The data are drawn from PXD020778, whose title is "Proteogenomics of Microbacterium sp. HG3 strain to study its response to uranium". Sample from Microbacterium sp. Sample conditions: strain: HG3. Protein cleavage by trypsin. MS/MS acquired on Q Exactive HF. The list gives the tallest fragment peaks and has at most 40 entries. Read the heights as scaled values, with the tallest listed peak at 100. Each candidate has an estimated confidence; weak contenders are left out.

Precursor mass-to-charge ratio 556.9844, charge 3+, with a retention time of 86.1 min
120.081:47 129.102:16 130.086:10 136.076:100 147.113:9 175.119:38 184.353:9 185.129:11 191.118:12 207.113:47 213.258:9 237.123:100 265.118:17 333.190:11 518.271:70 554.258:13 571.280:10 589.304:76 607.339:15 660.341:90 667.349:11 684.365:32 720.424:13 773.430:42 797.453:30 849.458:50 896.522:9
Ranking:
* TGNNLAIIVLAAGQGTR, probability 0.99
Chemical formula: C71H125N23O23; Calculated monoisotopic mass: 1667.9319 Da; Precursor error: -0.3 ppm; Cleavages seen: 9 of 16; Observed mass: 1667.931 Da
Interpreted peaks:
175.12 y1
185.13 internal LA
333.19 y3
518.27 y5
554.26 b6-NH3
571.28 b6
589.30 y6
660.34 y7
667.35 b7-NH3
684.37 b7
773.43 y8
797.45 b8
896.52 b9